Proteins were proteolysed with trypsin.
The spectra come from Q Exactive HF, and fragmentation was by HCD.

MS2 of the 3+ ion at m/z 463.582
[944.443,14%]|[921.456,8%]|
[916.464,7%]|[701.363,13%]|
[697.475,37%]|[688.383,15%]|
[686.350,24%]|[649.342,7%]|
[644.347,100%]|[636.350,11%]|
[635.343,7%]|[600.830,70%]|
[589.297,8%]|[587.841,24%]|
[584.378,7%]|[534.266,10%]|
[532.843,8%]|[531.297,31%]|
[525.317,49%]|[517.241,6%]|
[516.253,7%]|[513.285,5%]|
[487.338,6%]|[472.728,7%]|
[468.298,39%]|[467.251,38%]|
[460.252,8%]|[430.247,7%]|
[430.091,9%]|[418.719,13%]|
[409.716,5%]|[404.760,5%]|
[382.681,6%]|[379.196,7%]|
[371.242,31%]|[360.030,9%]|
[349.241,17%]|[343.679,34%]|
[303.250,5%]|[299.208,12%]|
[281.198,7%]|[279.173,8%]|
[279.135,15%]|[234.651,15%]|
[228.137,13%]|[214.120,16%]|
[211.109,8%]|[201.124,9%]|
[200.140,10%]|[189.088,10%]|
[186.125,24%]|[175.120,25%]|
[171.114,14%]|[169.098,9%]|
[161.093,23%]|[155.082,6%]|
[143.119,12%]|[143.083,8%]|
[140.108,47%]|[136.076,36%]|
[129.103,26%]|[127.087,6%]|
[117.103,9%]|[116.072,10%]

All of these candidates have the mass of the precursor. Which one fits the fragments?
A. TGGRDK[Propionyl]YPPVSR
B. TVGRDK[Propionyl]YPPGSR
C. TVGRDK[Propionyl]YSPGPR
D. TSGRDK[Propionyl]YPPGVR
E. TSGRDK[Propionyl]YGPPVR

E - TSGRDK[Propionyl]YGPPVR.

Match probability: 90%
Labelled peaks: 175.12 [y1], 371.24 [y3], 186.13 [y3^2], 468.30 [y4], 234.65 [y4^2], 525.32 [y5], 688.38 [y6], 600.83 [y10^2], 644.35 [y11^2], 189.09 [b2], 517.24 [b5], 701.36 [b6], 921.46 [b8], 635.34 [y11-H2O^2], 161.09 [a2], 127.09 [internal-GP-CO], 155.08 [internal-GP], 513.29 [internal-GRDK[Propionyl]], 136.08 [imm. Y]